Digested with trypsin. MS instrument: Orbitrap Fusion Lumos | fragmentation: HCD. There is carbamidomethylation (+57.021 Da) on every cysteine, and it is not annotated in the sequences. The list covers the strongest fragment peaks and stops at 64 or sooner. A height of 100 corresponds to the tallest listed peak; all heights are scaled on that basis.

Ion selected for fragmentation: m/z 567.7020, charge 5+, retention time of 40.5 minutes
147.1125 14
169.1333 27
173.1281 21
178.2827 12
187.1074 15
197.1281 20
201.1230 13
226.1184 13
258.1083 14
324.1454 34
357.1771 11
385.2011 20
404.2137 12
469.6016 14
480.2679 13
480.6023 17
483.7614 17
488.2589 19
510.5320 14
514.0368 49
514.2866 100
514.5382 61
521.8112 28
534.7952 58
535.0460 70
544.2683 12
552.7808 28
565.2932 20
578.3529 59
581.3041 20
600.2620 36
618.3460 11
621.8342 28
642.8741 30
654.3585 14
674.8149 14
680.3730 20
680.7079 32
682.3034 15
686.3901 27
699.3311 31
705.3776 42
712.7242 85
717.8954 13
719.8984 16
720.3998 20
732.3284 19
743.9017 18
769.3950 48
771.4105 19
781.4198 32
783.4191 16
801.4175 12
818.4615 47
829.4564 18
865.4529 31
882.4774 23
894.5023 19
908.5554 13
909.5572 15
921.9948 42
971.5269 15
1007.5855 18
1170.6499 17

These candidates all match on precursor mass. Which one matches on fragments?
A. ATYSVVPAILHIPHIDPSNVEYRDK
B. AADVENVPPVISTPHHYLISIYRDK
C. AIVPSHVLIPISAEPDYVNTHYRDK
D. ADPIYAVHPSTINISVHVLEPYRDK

Select B (AADVENVPPVISTPHHYLISIYRDK).

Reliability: 0.99
What each peak is: 712.7242 (y18^3), 921.9948 (y15^2), 600.2620 (b6), 680.7079 (y17^3 M+1), 781.4198 (y6), 699.3311 (b7), 865.4529 (y14^2), 581.3041 (y4), 680.3730 (y17^3), 771.4105 (y12^2), 894.5023 (y7), 1007.5855 (y8), 1170.6499 (y9), 682.3034 (b7-NH3), 971.5269 (y16^2), 258.1083 (b3), 147.1125 (y1), 654.3585 (y10^2), 357.1771 (b4)